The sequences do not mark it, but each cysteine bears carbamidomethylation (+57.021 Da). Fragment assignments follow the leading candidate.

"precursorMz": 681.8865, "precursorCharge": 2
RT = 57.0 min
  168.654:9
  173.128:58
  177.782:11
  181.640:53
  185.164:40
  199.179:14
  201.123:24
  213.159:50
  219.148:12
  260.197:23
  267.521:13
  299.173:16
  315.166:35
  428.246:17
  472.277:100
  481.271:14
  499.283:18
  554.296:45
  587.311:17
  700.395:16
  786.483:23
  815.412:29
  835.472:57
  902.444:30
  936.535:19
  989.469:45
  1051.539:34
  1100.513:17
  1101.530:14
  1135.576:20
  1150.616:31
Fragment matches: 185.164 a2 | 213.159 b2 | 554.296 y4 | 835.472 y7 | 936.535 y8 | 1051.539 y9 | 1150.616 y10
Top candidate: VLVDTPLAPYFK
ID confidence: 90%
Could also be: none found
Calculated mass: 1361.7595 Da | Matched intensity: 31% | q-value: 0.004 | Protein's organism: Saccharomyces cerevisiae | Specificity: one end was not made by the enzyme

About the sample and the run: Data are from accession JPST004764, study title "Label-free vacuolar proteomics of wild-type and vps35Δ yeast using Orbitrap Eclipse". Organism of origin: Saccharomyces cerevisiae. Sample conditions: strain: BY4741; material: isolated vacuoles; genotype: wild type; time: stationary phase. Digest: trypsin. The instrument was Orbitrap Eclipse, and the fragmentation method was HCD.